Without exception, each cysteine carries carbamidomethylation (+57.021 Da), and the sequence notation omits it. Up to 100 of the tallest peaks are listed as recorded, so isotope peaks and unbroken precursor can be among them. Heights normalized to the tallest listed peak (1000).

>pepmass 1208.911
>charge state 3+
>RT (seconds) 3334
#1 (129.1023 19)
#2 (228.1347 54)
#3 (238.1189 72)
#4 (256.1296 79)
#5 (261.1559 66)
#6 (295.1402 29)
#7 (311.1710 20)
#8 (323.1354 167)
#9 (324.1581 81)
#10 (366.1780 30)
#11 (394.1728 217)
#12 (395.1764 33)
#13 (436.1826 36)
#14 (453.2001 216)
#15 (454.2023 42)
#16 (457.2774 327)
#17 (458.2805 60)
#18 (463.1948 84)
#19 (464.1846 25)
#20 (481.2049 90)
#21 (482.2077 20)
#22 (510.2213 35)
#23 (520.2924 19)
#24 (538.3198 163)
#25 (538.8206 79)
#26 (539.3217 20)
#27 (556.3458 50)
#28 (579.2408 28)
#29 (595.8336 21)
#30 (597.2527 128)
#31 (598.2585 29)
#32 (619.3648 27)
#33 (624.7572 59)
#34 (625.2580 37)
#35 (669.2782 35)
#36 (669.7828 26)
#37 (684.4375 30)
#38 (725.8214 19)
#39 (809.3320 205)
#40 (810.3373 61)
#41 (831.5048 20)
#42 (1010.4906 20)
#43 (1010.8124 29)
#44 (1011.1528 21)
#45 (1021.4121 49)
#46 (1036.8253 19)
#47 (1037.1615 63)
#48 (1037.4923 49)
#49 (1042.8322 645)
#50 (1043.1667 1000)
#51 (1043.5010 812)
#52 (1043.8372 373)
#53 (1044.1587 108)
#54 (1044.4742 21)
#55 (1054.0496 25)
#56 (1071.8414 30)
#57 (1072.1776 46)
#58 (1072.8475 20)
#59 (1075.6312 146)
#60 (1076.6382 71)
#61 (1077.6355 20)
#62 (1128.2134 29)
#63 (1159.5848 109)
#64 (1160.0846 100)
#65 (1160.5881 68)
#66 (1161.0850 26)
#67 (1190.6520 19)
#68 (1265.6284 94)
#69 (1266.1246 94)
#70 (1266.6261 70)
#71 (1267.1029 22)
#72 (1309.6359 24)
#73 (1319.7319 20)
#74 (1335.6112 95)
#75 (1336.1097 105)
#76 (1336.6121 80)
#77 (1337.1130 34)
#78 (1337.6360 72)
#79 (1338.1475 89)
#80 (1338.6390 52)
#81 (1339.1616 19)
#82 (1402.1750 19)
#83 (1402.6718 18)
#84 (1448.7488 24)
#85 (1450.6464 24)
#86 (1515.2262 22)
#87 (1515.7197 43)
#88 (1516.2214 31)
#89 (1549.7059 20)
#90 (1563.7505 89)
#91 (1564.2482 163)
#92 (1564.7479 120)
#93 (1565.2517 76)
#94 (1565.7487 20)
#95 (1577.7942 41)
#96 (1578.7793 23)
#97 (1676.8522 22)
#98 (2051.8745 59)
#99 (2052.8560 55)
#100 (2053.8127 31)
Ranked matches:
- QNPASPPEEGSPDPDSTGALVEEEDPFFKVPVNK picked at isotope +1: fair
- Q(+0.98)NPASPPEEGSPDPDSTGALVEEEDPFFKVPVNK: speculative
Species: Homo sapiens
Neutral mass: 3623.711 Da (M+1 peak)
Annotation for the first candidate:
* 129.1023 = y_1-H2O
* 238.1189 = int(PAS-H2O)
* 256.1296 = int(PAS)
* 261.1559 = y_2
* 311.1710 = int(PVN)
* 323.1354 = b_3-NH3
* 324.1581 = int(PPE)
* 394.1728 = b_4-NH3
* 395.1764 = b_4-NH3 iso1
* 453.2001 = int(PPEE)
* 454.2023 = int(PPEE) iso1
* 457.2774 = y_4
* 458.2805 = y_4 iso1
* 481.2049 = b_5-NH3
* 482.2077 = b_5-NH3 iso1
* 510.2213 = int(PPEEG)
* 520.2924 = int(PFFK)
* 538.3198 = y_9²⁺
* 538.8206 = y_9²⁺ iso1
* 539.3217 = y_9²⁺ iso2
* 556.3458 = y_5
* 595.8336 = y_10²⁺
* 597.2527 = int(PPEEGS)
* 598.2585 = int(PPEEGS) iso1
* 619.3648 = int(PFFKV)
* 684.4375 = y_6
* 831.5048 = y_7
* 1075.6312 = y_9
* 1076.6382 = y_9 iso1
* 1077.6355 = y_9 iso2
* 1159.5848 = y_21²⁺
* 1160.0846 = y_21²⁺ iso1
* 1160.5881 = y_21²⁺ iso2
* 1161.0850 = y_21²⁺ iso3
* 1190.6520 = y_10
* 1265.6284 = y_23²⁺
* 1266.1246 = y_23²⁺ iso1
* 1266.6261 = y_23²⁺ iso2
* 1337.6360 = y_25²⁺
* 1338.1475 = y_25²⁺ iso1
* 1338.6390 = y_25²⁺ iso2
* 1402.1750 = y_26²⁺
* 1402.6718 = y_26²⁺ iso1
* 1448.7488 = y_12
* 1515.2262 = y_28²⁺
* 1515.7197 = y_28²⁺ iso1
* 1516.2214 = y_28²⁺ iso2
* 1563.7505 = y_29²⁺
* 1564.2482 = y_29²⁺ iso1
* 1564.7479 = y_29²⁺ iso2
* 1565.2517 = y_29²⁺ iso3
* 1577.7942 = y_13
* 1676.8522 = y_14

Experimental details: The sample originates from Homo sapiens. The experiment used HCD for fragmentation.